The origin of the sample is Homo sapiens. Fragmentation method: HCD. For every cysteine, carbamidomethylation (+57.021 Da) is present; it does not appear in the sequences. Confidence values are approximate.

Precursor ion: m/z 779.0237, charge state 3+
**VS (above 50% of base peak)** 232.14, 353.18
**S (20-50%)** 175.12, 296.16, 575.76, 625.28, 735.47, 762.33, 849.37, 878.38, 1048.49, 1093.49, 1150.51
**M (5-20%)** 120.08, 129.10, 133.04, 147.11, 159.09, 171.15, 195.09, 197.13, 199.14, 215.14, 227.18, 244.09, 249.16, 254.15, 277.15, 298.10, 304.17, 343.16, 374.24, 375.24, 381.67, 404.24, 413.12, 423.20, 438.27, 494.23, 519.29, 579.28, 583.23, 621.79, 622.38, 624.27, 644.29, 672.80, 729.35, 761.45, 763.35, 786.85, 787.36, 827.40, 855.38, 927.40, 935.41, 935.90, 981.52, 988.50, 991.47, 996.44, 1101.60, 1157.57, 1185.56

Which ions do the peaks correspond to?
120.08 -> immonium F, 133.04 -> immonium C(cam), 175.12 -> y1, 195.09 -> internal-GH, 197.13 -> a2, 232.14 -> y2, 296.16 -> b3, 298.10 -> internal-CH, 353.18 -> b4, 381.67 -> y6++, 413.12 -> internal-CHD, 423.20 -> internal-HDLG, 494.23 -> y4, 575.76 -> y10++, 621.79 -> b12++, 625.28 -> y5, 644.29 -> y11++, 672.80 -> y12++, 729.35 -> y13++, 762.33 -> y6, 763.35 -> b7, 786.85 -> y14++, 787.36 -> b15++, 849.37 -> y7, 855.38 -> y15++, 878.38 -> b8, 935.41 -> y16++, 991.47 -> b9, 996.44 -> y8, 1048.49 -> b10, 1093.49 -> y9, 1150.51 -> y10

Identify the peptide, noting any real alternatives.
[Gln->pyro-Glu]-QIAGLCHDLGHGPFSHMFDGR (high)